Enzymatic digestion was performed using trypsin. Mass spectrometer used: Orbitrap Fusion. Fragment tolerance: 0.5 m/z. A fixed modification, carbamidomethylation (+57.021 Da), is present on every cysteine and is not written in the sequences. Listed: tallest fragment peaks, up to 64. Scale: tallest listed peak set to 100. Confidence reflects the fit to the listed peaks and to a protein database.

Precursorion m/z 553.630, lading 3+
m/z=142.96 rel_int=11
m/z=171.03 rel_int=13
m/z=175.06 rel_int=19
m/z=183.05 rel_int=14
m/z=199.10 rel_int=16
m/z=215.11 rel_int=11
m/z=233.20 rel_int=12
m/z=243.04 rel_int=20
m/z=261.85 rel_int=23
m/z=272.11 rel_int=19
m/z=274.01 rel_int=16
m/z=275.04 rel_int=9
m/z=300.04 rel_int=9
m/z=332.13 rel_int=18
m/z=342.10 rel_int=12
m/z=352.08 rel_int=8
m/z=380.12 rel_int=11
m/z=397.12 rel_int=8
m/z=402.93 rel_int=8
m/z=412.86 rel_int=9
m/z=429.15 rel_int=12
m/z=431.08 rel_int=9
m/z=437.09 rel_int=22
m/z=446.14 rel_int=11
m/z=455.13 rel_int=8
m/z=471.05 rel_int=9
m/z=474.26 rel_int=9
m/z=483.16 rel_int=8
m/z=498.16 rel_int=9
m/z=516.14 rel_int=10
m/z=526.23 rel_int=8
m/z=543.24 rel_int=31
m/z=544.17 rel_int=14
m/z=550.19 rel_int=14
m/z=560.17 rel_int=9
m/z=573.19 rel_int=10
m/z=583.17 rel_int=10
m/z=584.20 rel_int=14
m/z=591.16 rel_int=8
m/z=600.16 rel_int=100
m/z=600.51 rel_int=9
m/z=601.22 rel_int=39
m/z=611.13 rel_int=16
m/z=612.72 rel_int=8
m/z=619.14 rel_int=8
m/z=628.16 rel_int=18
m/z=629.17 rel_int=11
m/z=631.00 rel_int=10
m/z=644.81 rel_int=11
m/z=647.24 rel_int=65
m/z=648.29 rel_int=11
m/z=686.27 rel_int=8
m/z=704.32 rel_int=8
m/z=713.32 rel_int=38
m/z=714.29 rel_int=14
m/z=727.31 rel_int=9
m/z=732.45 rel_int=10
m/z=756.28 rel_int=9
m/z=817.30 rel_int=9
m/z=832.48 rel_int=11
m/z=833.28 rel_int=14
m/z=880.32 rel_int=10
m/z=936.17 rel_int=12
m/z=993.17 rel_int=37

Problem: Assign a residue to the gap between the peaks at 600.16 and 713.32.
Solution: A difference of 113.16 is observed; it matches leucine or isoleucine (L/I), residue mass 113.08.

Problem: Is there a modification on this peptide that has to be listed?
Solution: Modifications to report: none.

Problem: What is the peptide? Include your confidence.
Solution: IESGEIFGLLGPNGAGK
Assignment confidence: 99%

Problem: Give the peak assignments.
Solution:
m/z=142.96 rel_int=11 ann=?
m/z=171.03 rel_int=13 ann=?
m/z=175.06 rel_int=19 ann=?
m/z=183.05 rel_int=14 ann=?
m/z=199.10 rel_int=16 ann=?
m/z=215.11 rel_int=11 ann=a2
m/z=233.20 rel_int=12 ann=?
m/z=243.04 rel_int=20 ann=b2
m/z=261.85 rel_int=23 ann=?
m/z=272.11 rel_int=19 ann=y6++
m/z=274.01 rel_int=16 ann=?
m/z=275.04 rel_int=9 ann=?
m/z=300.04 rel_int=9 ann=?
m/z=332.13 rel_int=18 ann=y4
m/z=342.10 rel_int=12 ann=?
m/z=352.08 rel_int=8 ann=?
m/z=380.12 rel_int=11 ann=?
m/z=397.12 rel_int=8 ann=?
m/z=402.93 rel_int=8 ann=?
m/z=412.86 rel_int=9 ann=?
m/z=429.15 rel_int=12 ann=y5-NH3
m/z=431.08 rel_int=9 ann=?
m/z=437.09 rel_int=22 ann=?
m/z=446.14 rel_int=11 ann=y5
m/z=455.13 rel_int=8 ann=?
m/z=471.05 rel_int=9 ann=?
m/z=474.26 rel_int=9 ann=?
m/z=483.16 rel_int=8 ann=?
m/z=498.16 rel_int=9 ann=b5-H2O
m/z=516.14 rel_int=10 ann=b5
m/z=526.23 rel_int=8 ann=y6-NH3
m/z=543.24 rel_int=31 ann=y6
m/z=544.17 rel_int=14 ann=y6 M+1
m/z=550.19 rel_int=14 ann=?
m/z=560.17 rel_int=9 ann=?
m/z=573.19 rel_int=10 ann=?
m/z=583.17 rel_int=10 ann=y7-NH3
m/z=584.20 rel_int=14 ann=?
m/z=591.16 rel_int=8 ann=?
m/z=600.16 rel_int=100 ann=y7
m/z=600.51 rel_int=9 ann=?
m/z=601.22 rel_int=39 ann=?
m/z=611.13 rel_int=16 ann=?
m/z=612.72 rel_int=8 ann=?
m/z=619.14 rel_int=8 ann=?
m/z=628.16 rel_int=18 ann=?
m/z=629.17 rel_int=11 ann=?
m/z=631.00 rel_int=10 ann=?
m/z=644.81 rel_int=11 ann=?
m/z=647.24 rel_int=65 ann=?
m/z=648.29 rel_int=11 ann=?
m/z=686.27 rel_int=8 ann=?
m/z=704.32 rel_int=8 ann=?
m/z=713.32 rel_int=38 ann=y8
m/z=714.29 rel_int=14 ann=y8 M+1
m/z=727.31 rel_int=9 ann=?
m/z=732.45 rel_int=10 ann=?
m/z=756.28 rel_int=9 ann=?
m/z=817.30 rel_int=9 ann=?
m/z=832.48 rel_int=11 ann=?
m/z=833.28 rel_int=14 ann=b8
m/z=880.32 rel_int=10 ann=?
m/z=936.17 rel_int=12 ann=?
m/z=993.17 rel_int=37 ann=?

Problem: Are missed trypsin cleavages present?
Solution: No site was missed.

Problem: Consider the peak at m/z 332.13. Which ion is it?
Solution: The peak at m/z 332.13 is the ion y4, which here means the last 4 residues (GAGK), charge 1+.

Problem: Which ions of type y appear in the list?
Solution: y4, y5, y6, y7 and y8.

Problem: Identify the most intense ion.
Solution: Ion: y7. m/z: 600.16. Corresponds to the last 7 residues (GPNGAGK), charge 1+.